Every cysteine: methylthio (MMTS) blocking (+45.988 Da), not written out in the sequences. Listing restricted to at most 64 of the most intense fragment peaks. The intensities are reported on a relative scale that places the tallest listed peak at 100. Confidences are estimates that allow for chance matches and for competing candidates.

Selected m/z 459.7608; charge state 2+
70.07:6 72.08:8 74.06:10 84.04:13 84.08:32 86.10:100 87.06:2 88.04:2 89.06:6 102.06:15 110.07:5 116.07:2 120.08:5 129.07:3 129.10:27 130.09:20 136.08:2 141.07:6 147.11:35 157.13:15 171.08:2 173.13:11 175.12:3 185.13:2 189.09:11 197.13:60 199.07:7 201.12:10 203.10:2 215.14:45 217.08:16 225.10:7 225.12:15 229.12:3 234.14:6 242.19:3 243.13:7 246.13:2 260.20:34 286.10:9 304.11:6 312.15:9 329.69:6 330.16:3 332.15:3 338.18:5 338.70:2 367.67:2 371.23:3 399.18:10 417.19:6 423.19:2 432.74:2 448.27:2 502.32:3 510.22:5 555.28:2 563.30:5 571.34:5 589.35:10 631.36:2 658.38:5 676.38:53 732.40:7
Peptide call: ELSESILK
Confidence: tentative, 60%
Alternatives: -
Assignments:
m/z 84.04: Imm-E-H2O
m/z 84.08: Imm-K-NH3
m/z 86.10: Imm-L/I
m/z 102.06: a1
m/z 129.10: y1-H2O
m/z 130.09: y1-NH3
m/z 147.11: y1
m/z 173.13: internal LS-CO
m/z 189.09: internal SE-CO
m/z 199.07: internal SE-H2O
m/z 201.12: internal LS
m/z 215.14: a2
m/z 217.08: internal SE
m/z 225.12: b2-H2O
m/z 242.19: y2-H2O
m/z 243.13: b2
m/z 260.20: y2
m/z 286.10: internal SES-H2O
m/z 304.11: internal SES
m/z 312.15: b3-H2O
m/z 329.69: y6-H2O++
m/z 330.16: b3
m/z 338.70: y6++
m/z 417.19: internal LSES
m/z 571.34: y5-H2O
m/z 589.35: y5
m/z 658.38: y6-H2O
m/z 676.38: y6

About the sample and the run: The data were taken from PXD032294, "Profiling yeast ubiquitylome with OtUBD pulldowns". The specimen is from Saccharomyces cerevisiae. Experimental condition: material: whole cell lysate, affinity pulldown eluate; medium: YPD; time: mid-exponential phase. Protein digestion was performed with trypsin. Instrument of acquisition: Q Exactive.